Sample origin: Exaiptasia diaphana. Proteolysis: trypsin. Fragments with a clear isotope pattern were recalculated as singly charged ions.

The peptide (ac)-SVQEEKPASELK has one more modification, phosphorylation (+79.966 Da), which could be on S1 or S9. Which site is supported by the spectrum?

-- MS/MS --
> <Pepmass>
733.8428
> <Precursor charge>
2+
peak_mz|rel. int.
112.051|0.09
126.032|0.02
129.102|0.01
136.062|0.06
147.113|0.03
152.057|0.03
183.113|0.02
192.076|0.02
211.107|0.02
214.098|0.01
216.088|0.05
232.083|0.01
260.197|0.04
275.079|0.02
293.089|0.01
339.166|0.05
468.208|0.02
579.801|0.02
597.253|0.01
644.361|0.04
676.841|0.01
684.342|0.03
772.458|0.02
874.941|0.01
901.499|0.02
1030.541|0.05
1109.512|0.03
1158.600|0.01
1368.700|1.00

It is on S1, making the peptide (ac)-S(ph)VQEEKPASELK. Fits S1, not S9: y10^2 at 579.801, y6 at 644.361 and y9 at 1030.541.

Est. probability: 0.99
Peak assignments: y9 at 1030.54, b3-98 at 339.17, y2 at 260.20, y6 at 644.36, b10-98 at 1109.51, y1 at 147.11, y10^2 at 579.80, b4-98 at 468.21, y8 at 901.50, y7 at 772.46, b2-98 at 211.11, y10 at 1158.60, y1-18 at 129.10, b5-98 at 597.25